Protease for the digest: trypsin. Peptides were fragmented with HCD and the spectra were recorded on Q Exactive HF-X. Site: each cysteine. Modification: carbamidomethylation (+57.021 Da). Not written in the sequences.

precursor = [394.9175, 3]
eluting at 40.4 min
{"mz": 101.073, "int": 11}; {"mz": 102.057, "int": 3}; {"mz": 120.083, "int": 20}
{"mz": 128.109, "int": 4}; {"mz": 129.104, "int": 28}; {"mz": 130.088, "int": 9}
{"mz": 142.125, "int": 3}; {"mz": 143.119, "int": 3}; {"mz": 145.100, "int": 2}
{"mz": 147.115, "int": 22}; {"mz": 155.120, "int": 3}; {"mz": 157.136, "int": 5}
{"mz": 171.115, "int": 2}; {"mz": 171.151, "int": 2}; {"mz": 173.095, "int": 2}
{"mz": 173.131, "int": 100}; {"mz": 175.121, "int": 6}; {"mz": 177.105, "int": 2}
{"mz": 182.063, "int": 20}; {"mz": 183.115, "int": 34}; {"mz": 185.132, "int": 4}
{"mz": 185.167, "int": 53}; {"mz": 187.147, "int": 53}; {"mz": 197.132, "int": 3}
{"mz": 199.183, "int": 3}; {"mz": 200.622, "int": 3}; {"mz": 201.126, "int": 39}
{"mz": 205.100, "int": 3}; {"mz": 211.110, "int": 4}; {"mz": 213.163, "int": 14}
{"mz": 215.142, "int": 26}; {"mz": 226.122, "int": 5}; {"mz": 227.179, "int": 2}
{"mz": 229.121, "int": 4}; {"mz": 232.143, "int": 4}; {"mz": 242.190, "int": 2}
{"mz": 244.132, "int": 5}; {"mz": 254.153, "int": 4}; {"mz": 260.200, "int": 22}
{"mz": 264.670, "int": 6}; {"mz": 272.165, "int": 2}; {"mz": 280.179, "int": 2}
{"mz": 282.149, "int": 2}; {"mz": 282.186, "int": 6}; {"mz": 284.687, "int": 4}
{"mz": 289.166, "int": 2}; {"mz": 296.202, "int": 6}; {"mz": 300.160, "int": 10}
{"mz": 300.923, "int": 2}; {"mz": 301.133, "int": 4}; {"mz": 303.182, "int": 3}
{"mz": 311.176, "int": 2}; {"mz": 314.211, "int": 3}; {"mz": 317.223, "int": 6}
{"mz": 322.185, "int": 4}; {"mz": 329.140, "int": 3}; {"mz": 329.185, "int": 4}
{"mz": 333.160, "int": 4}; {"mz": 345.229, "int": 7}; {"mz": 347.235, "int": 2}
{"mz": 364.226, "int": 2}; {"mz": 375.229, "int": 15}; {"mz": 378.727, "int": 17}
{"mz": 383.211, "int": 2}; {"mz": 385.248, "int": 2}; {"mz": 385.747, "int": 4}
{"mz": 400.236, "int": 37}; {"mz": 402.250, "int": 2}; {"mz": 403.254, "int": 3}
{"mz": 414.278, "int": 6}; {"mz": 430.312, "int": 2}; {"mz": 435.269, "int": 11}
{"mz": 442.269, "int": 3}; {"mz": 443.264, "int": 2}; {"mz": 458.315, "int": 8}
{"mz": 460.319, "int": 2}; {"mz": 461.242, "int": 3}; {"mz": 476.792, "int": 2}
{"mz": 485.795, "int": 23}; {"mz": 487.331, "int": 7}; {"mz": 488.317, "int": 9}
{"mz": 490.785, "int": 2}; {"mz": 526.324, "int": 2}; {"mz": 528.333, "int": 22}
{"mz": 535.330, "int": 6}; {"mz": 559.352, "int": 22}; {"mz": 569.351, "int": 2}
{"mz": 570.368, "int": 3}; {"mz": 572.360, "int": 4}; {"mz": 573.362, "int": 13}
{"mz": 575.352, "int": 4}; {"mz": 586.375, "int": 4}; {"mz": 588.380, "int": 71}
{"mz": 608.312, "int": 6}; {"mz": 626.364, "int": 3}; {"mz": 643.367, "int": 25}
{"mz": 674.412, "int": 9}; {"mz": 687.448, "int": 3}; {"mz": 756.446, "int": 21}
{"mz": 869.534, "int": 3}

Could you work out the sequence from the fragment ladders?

For the precursor at m/z 394.9175 in charge state 3+, the neutral mass is 1181.731 Da.

y ladder, starting at 19.018 for water plus a proton, read from the C-terminus:
y1 175.121: +156.103 = R
y2 232.143: +57.022 = G
y3 303.182: +71.039 = A
y4 400.236: +97.054 = P
y5 528.333: +128.097 = K
y6 643.367: +115.034 = D
y7 756.446: +113.079 = L/I
y8 869.534: +113.088 = L/I
From: last y ion; to: whole peptide (MH+); difference: 313.20 = an unresolved gap

b ladder, starting at 1.007 for a proton, read from the N-terminus:
b2 213.163: +212.156 = tentatively L/I + V, order unknown
b3 314.211: +101.048 = T

So far the sequence reads [gap 212.156]TLLDKPAGR, with masses in place of the unread parts. L is written for L/I.

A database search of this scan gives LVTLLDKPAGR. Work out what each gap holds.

LV weighs 212.152, for the gap of 212.156.
Calculated mass 1181.713 Da; observed 1181.731 Da.

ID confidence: 0.99
Ion assignments: y1 = 175.121, y2 = 232.143, y3 = 303.182, y4 = 400.236, y4^2 = 200.622, y5 = 528.333, y5^2 = 264.670, y6 = 643.367, y6^2 = 322.185, y7 = 756.446, y7^2 = 378.727, y8 = 869.534, y8^2 = 435.269, y9^2 = 485.795, y10^2 = 535.330, b2 = 213.163, b3 = 314.211, y4-NH3 = 383.211, y9-H2O^2 = 476.792, y10-H2O^2 = 526.324, b3-H2O = 296.202, a2 = 185.167, int(PAG) = 226.122
Probable co-eluting peptide: EVALDIK (2+, m/z 394.24): y1 = 147.115, b2 = 229.121, y2 = 260.200, b3 = 300.160, y3 = 375.229, y4 = 488.317, y5 = 559.352